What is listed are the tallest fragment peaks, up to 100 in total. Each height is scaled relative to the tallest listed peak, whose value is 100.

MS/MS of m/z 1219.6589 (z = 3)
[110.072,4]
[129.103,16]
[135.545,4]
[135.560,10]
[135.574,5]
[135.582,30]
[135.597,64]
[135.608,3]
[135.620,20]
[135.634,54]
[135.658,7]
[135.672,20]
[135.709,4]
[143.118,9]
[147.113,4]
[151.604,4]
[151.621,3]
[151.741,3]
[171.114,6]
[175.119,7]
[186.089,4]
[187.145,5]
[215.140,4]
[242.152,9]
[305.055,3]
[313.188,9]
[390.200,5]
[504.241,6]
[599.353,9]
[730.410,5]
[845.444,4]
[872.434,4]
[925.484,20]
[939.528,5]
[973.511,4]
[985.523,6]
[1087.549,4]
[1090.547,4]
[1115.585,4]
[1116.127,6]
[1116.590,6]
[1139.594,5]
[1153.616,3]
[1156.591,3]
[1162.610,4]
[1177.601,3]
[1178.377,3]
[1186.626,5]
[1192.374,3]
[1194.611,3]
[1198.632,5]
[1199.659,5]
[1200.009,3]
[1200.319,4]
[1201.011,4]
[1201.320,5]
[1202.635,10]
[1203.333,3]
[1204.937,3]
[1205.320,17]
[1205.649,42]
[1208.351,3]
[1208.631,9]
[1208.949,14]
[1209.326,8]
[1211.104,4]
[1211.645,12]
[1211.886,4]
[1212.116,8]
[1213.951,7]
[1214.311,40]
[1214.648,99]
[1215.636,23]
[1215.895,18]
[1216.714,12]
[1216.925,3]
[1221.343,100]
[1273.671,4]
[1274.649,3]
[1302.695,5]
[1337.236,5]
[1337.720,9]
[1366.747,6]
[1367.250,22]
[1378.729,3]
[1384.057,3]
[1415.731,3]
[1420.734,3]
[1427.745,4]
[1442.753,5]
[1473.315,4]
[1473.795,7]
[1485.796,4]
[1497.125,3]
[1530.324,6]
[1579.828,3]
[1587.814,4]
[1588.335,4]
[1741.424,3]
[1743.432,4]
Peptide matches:
- TLLRDNPDLVLEVLREHSETVLEIAQQGANQR (0.90)
Elemental formula: C156H262N48O53; Monoisotopic mass: 3655.9282 Da; Precursor mass error: +7.3 ppm; Intensity explained: 11%; Bonds covered: 9 of 31; Precursor neutral mass: 3655.955 Da
Labelled peaks: y1 = 175.119, y8 = 872.434, y9 = 985.523, y13 = 1427.745, y20++ = 1139.594, y24++ = 1366.747, b2 = 215.140, b5 = 599.353, b8 = 925.484, b19++ = 1115.585, b21++ = 1215.636, y25-NH3++ = 1415.731, a2 = 187.145, precursor-NH3+++ = 1213.951, imm(H) = 110.072

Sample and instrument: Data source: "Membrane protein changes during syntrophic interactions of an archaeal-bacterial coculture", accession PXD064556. The study covers Nitratidesulfovibrio vulgaris str. Hildenborough and Methanococcus maripaludis S2. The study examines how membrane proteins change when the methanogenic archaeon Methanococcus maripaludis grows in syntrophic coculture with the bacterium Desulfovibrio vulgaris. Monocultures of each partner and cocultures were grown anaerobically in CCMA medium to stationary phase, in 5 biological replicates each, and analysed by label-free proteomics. The sample: material: whole cells; medium: CCMA medium, anaerobic, 37 °C; time: stationary phase. Protease for the digest: trypsin. Peptides were fragmented with HCD and the spectra were recorded on Orbitrap Exploris 480.